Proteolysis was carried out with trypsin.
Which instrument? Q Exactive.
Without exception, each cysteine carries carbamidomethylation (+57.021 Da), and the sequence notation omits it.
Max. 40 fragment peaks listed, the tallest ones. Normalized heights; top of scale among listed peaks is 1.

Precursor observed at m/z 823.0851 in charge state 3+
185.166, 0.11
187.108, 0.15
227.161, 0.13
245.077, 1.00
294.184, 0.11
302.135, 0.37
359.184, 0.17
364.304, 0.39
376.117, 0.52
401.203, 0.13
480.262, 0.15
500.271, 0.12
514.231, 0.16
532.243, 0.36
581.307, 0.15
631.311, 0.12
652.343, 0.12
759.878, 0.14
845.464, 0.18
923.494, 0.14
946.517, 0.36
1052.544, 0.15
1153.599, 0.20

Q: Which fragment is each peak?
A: 294.184 [y_2 +FK], 480.262 [y_3 +W], 581.307 [y_4 +T], 652.343 [y_5 +A], 923.494 [y_8 +ATV], 1052.544 [y_9 +E], 1153.599 [y_10 +T], 187.108 [b_2 +SV], 302.135 [b_3 +D], 401.203 [b_4 +V], 532.243 [b_5 +M], 631.311 [b_6 +V], 514.231 [b_5-H2O]

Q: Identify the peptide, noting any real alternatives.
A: SVDVMVPTLGESVTEATVATWFK [99%]

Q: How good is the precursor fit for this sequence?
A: The computed m/z is 823.0857; the error is therefore -0.7 ppm.

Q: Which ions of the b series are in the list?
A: b2, b3, b4, b5 and b6.